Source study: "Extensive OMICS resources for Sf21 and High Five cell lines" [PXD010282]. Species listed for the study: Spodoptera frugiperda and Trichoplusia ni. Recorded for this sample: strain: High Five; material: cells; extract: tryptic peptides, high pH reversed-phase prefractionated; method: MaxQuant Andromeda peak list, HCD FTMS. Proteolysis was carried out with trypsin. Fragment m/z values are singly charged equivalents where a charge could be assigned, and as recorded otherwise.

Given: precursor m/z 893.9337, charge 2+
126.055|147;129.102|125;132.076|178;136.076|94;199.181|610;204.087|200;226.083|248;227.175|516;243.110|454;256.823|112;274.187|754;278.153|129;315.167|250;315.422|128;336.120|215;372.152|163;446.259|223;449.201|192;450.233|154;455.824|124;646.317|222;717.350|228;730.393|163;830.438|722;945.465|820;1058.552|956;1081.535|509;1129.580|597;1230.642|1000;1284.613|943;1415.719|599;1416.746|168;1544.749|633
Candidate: NQEGQTALDLAGAEDVR [99%]
Bonds covered: 10 of 16
Explained peaks:
226.083	b2-17
243.110	b2
274.187	y2
372.152	b3
646.317	y6
717.350	y7
830.438	y8
945.465	y9
1058.552	y10
1129.580	y11
1230.642	y12
1415.719	y14
1544.749	y15